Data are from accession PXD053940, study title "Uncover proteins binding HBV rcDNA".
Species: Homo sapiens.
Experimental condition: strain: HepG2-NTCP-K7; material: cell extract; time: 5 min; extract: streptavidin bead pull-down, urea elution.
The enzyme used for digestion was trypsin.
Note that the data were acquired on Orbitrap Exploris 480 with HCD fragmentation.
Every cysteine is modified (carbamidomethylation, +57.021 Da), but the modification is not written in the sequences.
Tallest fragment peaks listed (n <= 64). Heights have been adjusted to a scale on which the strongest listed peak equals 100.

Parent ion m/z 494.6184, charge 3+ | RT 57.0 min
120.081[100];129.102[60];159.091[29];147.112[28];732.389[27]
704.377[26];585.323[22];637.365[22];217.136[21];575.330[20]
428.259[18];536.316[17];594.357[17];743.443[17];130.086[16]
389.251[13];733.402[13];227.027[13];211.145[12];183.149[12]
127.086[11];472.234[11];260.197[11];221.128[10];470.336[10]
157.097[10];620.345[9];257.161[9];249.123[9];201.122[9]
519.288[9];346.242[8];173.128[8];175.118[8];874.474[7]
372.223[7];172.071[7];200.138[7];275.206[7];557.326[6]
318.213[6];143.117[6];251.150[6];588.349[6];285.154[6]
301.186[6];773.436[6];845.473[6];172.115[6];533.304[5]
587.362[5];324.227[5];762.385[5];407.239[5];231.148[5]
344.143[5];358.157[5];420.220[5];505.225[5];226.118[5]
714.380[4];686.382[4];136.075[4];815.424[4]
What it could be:
1) KVEDLFLTFAK[Carbamyl]K (0.90)
PTMs: carbamylation on K11
Chemical formula: C70H112N16O19
Theoretical neutral mass: 1480.8290 Da
Mass error: +3.0 ppm
Cleavages seen: 8 of 11
Species: Homo sapiens
Observed mass: 1480.833 Da
What each peak is:
120.081[100] = immonium F;129.102[60] = y1-H2O;159.091[29] = ?;147.112[28] = y1;732.389[27] = b6
704.377[26] = ?;585.323[22] = b5;637.365[22] = y5;217.136[21] = ?;575.330[20] = ?
428.259[18] = ?;536.316[17] = y4;594.357[17] = ?;743.443[17] = ?;130.086[16] = y1-NH3
389.251[13] = y3;733.402[13] = ?;227.027[13] = ?;211.145[12] = b2-NH3;183.149[12] = ?
127.086[11] = ?;472.234[11] = b4;260.197[11] = ?;221.128[10] = ?;470.336[10] = ?
157.097[10] = ?;620.345[9] = y5-NH3;257.161[9] = ?;249.123[9] = ?;201.122[9] = ?
519.288[9] = y4-NH3;346.242[8] = ?;173.128[8] = ?;175.118[8] = ?;874.474[7] = ?
372.223[7] = y3-NH3;172.071[7] = ?;200.138[7] = ?;275.206[7] = ?;557.326[6] = a5
318.213[6] = y2;143.117[6] = ?;251.150[6] = ?;588.349[6] = ?;285.154[6] = ?
301.186[6] = y2-NH3;773.436[6] = ?;845.473[6] = b7;172.115[6] = ?;533.304[5] = ?
587.362[5] = ?;324.227[5] = ?;762.385[5] = ?;407.239[5] = ?;231.148[5] = ?
344.143[5] = int. VED;358.157[5] = int. EDL;420.220[5] = ?;505.225[5] = int. EDLF;226.118[5] = ?
714.380[4] = b6-H2O;686.382[4] = ?;136.075[4] = ?;815.424[4] = ?